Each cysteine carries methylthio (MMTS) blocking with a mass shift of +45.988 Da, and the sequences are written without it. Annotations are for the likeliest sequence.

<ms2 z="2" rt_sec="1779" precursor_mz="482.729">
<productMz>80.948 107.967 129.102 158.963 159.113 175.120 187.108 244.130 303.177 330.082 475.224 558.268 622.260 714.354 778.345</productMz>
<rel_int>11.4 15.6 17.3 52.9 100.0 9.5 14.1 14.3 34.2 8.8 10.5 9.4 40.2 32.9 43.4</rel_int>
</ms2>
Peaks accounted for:
a2 159.113
y7 778.345
y5 622.260
y2 303.177
y7-CH4SO 714.354
b3 244.130
b2 187.108
y4 475.224
y1 175.120
Best candidate: SVGVM(+15.99)GDQR
Confidence: confident, 99%
Elemental formula: C37H65N13O15S
Calculated mass: 963.4444 Da
Matched intensity: 72%
Protein match: GMP synthase [glutamine-hydrolyzing] (GUA1, P38625)
Protein positions: 456-464
Taxon: Saccharomyces cerevisiae

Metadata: Biological source: Saccharomyces cerevisiae. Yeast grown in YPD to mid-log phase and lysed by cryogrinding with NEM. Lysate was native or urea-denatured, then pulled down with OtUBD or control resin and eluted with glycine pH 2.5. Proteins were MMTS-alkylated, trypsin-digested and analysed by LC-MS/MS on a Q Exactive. Recorded for this sample: material: whole cell lysate, affinity pulldown eluate; medium: YPD; time: mid-exponential phase. Digestion: trypsin. The instrument used was Q Exactive.